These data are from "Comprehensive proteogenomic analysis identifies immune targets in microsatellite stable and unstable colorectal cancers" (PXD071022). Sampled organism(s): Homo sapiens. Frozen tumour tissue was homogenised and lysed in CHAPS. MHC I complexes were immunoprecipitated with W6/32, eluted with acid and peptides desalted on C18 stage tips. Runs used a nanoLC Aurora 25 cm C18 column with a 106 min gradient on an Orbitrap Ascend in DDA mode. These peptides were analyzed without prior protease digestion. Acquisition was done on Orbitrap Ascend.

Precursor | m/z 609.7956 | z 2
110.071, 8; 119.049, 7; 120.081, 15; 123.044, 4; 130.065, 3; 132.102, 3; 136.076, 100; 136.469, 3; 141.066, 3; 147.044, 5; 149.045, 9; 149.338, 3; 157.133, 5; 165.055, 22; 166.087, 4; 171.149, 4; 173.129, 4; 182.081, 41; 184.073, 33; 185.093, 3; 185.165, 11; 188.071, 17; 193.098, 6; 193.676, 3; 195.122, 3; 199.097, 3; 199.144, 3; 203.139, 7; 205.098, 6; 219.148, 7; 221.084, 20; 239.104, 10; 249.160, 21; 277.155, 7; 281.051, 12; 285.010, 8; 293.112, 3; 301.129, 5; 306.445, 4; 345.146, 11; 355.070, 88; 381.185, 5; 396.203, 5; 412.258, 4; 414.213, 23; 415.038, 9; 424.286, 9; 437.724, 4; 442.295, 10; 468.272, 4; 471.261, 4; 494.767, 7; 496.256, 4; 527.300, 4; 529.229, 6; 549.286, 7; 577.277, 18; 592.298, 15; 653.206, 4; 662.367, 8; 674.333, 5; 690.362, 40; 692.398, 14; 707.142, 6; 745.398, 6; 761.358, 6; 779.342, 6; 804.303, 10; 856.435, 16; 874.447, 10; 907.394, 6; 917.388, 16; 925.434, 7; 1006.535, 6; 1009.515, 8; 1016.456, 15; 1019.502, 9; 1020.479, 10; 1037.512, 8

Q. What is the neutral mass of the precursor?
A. 1217.577 Da, calculated as (m/z − 1.00728) × 2.

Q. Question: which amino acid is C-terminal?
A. Y (tyrosine).

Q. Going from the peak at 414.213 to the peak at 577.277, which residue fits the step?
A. Taking the difference yields 163.064, in agreement with tyrosine (Y), residue mass 163.063.

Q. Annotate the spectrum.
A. immonium H 110.071, immonium Y 136.076, y1+ 182.081, a2+ 249.160, b2+ 277.155, y2+ 345.146, b3-H2O+ 396.203, b3+ 414.213, b7++ 437.724, LHYL internal 527.300, y4+ 529.229, a4+ 549.286, b4+ 577.277, a5+ 662.367, b5+ 690.362, b7-H2O+ 856.435, b7+ 874.447, a8+ 1009.515, b8-H2O+ 1019.502, b8+ 1037.512

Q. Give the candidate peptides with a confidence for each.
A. YLHYLPSYY (confident)

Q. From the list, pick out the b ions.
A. b2, b3, b4, b5, b7 and b8.

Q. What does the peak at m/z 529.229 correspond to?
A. m/z 529.229, ion y4+, the last 4 residues (PSYY), charge 1+.

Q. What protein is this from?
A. m7GpppX diphosphatase (DCPS, Q96C86), residues 266 to 274.